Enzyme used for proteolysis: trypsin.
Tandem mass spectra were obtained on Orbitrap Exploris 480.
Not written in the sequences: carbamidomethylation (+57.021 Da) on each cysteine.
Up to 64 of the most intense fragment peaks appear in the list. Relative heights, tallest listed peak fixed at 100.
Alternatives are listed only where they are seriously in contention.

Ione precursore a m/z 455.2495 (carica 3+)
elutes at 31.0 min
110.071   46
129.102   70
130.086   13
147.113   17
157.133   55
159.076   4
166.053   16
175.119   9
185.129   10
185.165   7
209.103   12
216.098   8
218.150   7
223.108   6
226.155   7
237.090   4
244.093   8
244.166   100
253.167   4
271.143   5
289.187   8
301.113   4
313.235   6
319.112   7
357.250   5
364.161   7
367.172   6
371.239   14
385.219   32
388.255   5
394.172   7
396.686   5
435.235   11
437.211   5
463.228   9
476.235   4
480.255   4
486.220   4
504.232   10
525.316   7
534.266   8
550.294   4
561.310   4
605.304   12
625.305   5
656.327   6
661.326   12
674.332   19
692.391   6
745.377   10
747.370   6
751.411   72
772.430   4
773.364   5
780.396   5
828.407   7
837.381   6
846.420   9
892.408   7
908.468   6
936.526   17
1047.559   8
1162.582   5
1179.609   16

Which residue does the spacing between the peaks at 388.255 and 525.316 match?
Gap: 137.061 | Match: histidine (H) | Residue mass: 137.059

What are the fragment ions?
147.113 -> y1 | 218.150 -> y2 | 289.187 -> y3 | 388.255 -> y4 | 525.316 -> y5 | 751.411 -> y7 | 936.526 -> y9 | 1179.609 -> y11 | 185.129 -> b2 | 129.102 -> y1-H2O | 130.086 -> y1-NH3 | 1047.559 -> y10-H2O | 1162.582 -> y11-NH3 | 157.133 -> a2 | 301.113 -> int NEG | 364.161 -> int PEH | 437.211 -> int EHVA | 463.228 -> int PEHV | 534.266 -> int PEHVA | 605.304 -> int PEHVAA | 110.071 -> H immonium

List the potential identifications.
AINEGKPEHVAAK
P(correct): 99%

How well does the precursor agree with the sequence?
The expected m/z is 455.2491, making the error +0.8 ppm.